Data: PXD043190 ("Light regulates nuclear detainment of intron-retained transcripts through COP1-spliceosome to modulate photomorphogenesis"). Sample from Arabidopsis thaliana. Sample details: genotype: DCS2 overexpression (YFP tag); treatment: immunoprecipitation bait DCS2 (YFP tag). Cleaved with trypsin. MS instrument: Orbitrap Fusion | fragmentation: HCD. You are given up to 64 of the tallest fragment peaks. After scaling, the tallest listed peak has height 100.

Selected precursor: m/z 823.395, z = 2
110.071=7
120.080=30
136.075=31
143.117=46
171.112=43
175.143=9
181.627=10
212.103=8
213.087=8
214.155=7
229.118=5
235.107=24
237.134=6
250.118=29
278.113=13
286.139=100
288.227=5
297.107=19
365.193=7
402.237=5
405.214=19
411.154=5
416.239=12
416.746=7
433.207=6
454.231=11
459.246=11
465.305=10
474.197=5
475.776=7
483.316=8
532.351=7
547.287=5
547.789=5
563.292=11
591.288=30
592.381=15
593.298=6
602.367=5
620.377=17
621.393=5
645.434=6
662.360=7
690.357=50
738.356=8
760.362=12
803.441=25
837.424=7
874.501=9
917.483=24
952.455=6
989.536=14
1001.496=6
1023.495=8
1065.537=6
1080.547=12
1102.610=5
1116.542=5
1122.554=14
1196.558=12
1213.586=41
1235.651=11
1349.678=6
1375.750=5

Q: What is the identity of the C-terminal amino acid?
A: The residue is aspartate (D).

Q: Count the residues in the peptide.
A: 14 residues long.

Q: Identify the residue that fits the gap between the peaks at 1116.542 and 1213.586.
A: The spacing of 97.044 matches proline (P), whose residue mass is 97.053.

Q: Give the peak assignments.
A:
mz,ion
297.107,y2+ +YD
411.154,y3+ +N
760.362,y6+ +HVI
1001.496,y8+ +IQ
1116.542,y9+ +D
1213.586,y10+ +P
738.356,y12++ +DF
171.112,b2+ +GL
286.139,b3+ +D
433.207,b4+ +F
1023.495,b9+
1122.554,b10+ +V
1235.651,b11+ +I
1349.678,b12+ +N
1196.558,y10-NH3+
143.117,a2+
405.214,a4+
213.087,internal PD
229.118,internal LD
237.134,internal HV
250.118,internal NY-CO
278.113,internal NY
365.193,internal QHV
454.231,internal PDIQ
591.288,internal PDIQH
690.357,internal PDIQHV
110.071,Imm-H
120.080,Imm-F
136.075,Imm-Y

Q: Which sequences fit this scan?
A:
1. GLDFPDIQHVINYD (prob. 99%)

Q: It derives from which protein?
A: Putative DEAD-box ATP-dependent RNA helicase 43 (RH43, Q9SZB4), residues 411 to 424 (shared; other genes: 6).